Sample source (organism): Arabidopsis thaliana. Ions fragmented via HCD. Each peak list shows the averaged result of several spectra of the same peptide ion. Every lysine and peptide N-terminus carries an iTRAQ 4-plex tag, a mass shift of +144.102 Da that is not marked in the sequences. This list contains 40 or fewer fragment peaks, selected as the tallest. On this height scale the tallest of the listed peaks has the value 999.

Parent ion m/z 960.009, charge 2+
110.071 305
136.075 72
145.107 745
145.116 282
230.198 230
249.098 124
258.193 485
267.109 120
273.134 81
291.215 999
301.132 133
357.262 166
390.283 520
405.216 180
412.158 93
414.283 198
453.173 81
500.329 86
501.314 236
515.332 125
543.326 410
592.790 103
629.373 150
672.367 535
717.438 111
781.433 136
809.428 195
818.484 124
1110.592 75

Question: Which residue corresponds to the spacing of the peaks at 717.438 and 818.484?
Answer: The residue matching the gap of 101.046 is threonine (T), residue mass 101.048.

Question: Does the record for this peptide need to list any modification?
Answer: No modification to report.

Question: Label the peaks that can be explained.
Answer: {"y1": 291.215, "y2": 390.283, "y5": 717.438, "y6": 818.484, "y8": 1110.592, "b1": 258.193, "b2": 357.262, "b3": 414.283, "b4": 543.326, "b5": 672.367, "b6": 809.428, "y3-H2O": 500.329, "y3-NH3": 501.314, "y4-NH3": 629.373, "b9-H2O 2+": 592.790, "a1": 230.198, "a4": 515.332, "a6": 781.433, "EH-H2O internal": 249.098, "EH internal": 267.109, "HY-CO internal": 273.134, "HY internal": 301.132, "GEEH internal": 453.173, "Imm-H": 110.071, "Imm-Y": 136.075, "intact tag": 145.107}

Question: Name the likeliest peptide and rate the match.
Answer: IVGEEHYETAQQVK
Match probability: 0.99

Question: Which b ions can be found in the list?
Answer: b1, b2, b3, b4, b5 and b6.

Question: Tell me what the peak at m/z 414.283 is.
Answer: The peak at m/z 414.283 is b3: the first 3 residues (IVG), charge 1+.

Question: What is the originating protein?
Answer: ATP synthase subunit beta, chloroplastic (atpB, P19366), residues 379 to 392.

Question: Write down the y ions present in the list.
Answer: y1, y2, y5, y6 and y8.